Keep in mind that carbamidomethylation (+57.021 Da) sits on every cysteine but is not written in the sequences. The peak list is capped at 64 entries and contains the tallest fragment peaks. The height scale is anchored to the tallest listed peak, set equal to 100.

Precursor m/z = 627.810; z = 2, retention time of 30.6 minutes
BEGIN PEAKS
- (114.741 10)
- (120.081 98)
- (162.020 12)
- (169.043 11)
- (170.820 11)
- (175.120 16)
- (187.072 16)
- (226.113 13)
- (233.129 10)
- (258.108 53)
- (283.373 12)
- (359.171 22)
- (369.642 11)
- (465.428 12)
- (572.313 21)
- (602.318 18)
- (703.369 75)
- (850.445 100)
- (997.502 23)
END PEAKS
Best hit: EGAFFTNEAIR
Certainty: confident
Mods: none
Monoisotopic mass: 1253.6041 Da
Share of listed intensity explained: 73%
Bonds covered: 6 of 10
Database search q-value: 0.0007
From protein: DUF4168 domain-containing protein (ANN_13780, A0ABQ8SW18)
Location: 32-42
Organism: Periplaneta americana
Neutral mass: 1253.605 Da
Order not shown by the fragments: E1-G2, N7-I10
Marked peaks: 120.081 [imm. F], 175.120 [y_1], 187.072 [b_2], 258.108 [b_3], 602.318 [y_5], 703.369 [y_6], 850.445 [y_7], 997.502 [y_8]

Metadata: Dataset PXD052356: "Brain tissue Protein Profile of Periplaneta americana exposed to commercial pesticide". The sample was prepared from Periplaneta americana. The sample: material: brain tissue; treatment: commercial pesticide (Laxman Rekha). Enzyme used for proteolysis: trypsin. These are HCD spectra acquired on Q Exactive.